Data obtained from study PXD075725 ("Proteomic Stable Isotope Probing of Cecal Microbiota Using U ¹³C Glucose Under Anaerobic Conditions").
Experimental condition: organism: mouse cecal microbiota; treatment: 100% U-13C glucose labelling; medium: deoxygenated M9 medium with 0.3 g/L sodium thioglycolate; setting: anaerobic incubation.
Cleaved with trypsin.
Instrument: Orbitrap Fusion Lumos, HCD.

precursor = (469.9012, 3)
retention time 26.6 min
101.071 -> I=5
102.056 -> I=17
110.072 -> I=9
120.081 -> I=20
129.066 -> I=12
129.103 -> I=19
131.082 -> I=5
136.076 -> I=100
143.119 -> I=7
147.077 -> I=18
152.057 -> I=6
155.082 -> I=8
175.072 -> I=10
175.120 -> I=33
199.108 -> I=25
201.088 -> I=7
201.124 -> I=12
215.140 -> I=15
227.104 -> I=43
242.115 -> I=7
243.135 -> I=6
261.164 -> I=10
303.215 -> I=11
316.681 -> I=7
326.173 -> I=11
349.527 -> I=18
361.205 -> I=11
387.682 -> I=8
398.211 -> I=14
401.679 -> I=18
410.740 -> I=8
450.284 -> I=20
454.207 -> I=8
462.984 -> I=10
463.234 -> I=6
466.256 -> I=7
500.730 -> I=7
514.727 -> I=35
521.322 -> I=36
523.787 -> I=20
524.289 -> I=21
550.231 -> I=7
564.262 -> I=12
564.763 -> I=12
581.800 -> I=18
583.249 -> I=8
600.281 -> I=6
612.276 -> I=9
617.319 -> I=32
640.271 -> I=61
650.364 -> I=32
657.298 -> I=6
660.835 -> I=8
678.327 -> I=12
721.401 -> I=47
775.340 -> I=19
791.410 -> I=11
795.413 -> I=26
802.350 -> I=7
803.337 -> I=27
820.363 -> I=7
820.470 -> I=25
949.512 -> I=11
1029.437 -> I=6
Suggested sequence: SSAGNSLLKDMER [probable, 90%]
Modified residues: none
Molecular formula: C56H98N18O22S
Mass error: -0.4 ppm
Matched intensity: 15%
Bonds covered: 7 of 12
Observed mass: 1406.682 Da
Stretches of unproven order: G4-L7, D10-E12
What each peak is:
imm(E): 102.056
a2: 147.077
b2: 175.072
y1: 175.120
y4: 550.231
y10++: 581.800
y11++: 617.319
y12++: 660.835
y5: 678.327
y6: 791.410